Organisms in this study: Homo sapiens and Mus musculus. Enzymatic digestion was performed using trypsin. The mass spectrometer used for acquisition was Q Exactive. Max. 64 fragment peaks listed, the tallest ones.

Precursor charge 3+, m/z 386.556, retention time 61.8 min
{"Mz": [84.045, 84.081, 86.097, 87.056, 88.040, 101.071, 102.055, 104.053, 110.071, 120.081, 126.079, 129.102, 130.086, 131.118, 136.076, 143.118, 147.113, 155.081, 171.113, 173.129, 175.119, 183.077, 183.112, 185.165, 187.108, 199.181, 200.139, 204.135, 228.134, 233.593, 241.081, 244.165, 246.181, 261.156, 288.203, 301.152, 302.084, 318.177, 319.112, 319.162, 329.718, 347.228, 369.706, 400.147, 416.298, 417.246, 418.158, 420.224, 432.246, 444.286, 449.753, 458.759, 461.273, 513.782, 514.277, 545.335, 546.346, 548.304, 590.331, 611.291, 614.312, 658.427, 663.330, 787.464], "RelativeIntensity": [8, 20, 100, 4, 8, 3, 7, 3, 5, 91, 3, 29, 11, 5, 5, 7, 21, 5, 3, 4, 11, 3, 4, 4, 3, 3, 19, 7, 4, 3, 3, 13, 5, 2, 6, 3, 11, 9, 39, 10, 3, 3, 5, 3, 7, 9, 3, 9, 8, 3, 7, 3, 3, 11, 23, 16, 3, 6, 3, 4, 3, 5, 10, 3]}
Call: LQEELEKLR (85%); IQEELEKLR (10%)
Modifications: none
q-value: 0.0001
Neutral mass: 1156.646 Da
Labelled peaks, assuming the first:
E-H2O immonium 84.045
K-NH3 immonium 84.081
L/I immonium 86.097
Q immonium 101.071
E immonium 102.055
y1 175.119
y3-NH3^2 200.139
y2 288.203
y5^2 329.718
y3 416.298
y7-H2O^2 449.753
y7^2 458.759
y8-H2O^2 513.782
y8-NH3^2 514.277
y4 545.335
y5 658.427
y6 787.464